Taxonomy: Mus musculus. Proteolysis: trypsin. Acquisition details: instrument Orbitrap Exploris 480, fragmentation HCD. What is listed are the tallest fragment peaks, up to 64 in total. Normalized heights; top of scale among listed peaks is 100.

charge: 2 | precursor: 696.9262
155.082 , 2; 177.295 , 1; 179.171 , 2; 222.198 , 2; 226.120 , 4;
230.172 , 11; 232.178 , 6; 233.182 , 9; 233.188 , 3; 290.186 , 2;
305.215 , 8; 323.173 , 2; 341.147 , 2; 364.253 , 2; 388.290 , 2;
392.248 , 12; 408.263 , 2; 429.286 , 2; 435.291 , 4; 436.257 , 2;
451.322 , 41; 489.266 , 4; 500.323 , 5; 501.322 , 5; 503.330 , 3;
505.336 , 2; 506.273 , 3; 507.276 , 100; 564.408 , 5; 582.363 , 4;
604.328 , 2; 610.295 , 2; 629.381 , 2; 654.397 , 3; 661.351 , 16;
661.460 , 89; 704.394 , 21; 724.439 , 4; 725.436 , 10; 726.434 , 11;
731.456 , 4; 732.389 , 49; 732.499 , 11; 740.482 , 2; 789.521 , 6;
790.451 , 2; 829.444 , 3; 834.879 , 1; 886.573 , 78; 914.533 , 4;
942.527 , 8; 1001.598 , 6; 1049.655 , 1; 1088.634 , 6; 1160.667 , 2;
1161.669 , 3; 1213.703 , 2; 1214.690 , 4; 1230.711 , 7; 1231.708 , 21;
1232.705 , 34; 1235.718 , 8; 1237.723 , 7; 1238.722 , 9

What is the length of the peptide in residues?
8 residues long.

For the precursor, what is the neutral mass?
The calculation (m/z − 1.00728) × 2 returns 1391.838 Da.

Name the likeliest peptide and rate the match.
[TMTpro]-SDPGAPIK[TMTpro]
Match probability: 0.99

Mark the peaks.
451.32 → y1
564.41 → y2
661.46 → y3
732.50 → y4
789.52 → y5
886.57 → y6
1001.60 → y7
392.25 → b1
507.28 → b2
604.33 → b3
661.35 → b4
732.39 → b5
829.44 → b6
942.53 → b7
489.27 → b2-H2O
364.25 → a1
704.39 → a5
914.53 → a7
155.08 → int(PG)
226.12 → int(PGA)
323.17 → int(PGAP)
341.15 → int(DPGA)
436.26 → int(PGAPI)
305.22 → tag ion